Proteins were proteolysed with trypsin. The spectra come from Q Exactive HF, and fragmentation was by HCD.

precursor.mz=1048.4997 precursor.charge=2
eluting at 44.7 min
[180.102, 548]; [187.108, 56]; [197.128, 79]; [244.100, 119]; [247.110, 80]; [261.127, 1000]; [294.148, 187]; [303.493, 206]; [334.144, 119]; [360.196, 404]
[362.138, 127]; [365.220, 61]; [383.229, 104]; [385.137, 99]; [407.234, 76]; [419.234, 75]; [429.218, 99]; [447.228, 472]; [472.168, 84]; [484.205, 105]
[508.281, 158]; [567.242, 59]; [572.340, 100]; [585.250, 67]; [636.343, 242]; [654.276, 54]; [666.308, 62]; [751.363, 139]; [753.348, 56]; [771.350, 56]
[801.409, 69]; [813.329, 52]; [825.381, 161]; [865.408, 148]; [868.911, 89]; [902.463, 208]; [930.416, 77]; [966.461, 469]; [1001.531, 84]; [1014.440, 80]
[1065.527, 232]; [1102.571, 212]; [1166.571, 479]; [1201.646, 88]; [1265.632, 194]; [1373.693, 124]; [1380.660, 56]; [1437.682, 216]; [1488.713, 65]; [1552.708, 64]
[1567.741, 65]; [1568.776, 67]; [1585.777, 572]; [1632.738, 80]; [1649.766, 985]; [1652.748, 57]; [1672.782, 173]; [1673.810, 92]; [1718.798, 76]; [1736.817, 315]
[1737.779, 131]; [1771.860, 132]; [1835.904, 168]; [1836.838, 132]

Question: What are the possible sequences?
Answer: IM(ox)VSPDGDVTVTNDGATIM(ox)K
Estimated probability: 99%

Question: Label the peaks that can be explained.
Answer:
187.11	int VS
197.13	b2-CH4SO
247.11	int M(ox)V
261.13	b2
294.15	y2
334.14	int M(ox)VS
360.20	b3
383.23	b4-CH4SO
385.14	int PDGD
407.23	y3
419.23	a4
429.22	b4-H2O
447.23	b4
484.21	int PDGDV
508.28	y4
572.34	y6-CH4SO
585.25	int PDGDVT
636.34	y6
751.36	y7
801.41	y8-CH4SO
813.33	b8-H2O
825.38	y16^2
865.41	y8
868.91	y17^2
902.46	y9-CH4SO
930.42	b9
966.46	y9
1001.53	y10-CH4SO
1065.53	y10
1102.57	y11-CH4SO
1166.57	y11
1201.65	y12-CH4SO
1265.63	y12
1373.69	y14-CH4SO
1380.66	y13
1437.68	y14
1488.71	y15-CH4SO
1552.71	y15
1585.78	y16-CH4SO
1632.74	y16-NH3
1649.77	y16
1718.80	y17-H2O
1736.82	y17
1771.86	y18-CH4SO
1835.90	y18

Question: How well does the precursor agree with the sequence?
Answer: The m/z calculates to 1048.4979, so the error is +1.7 ppm.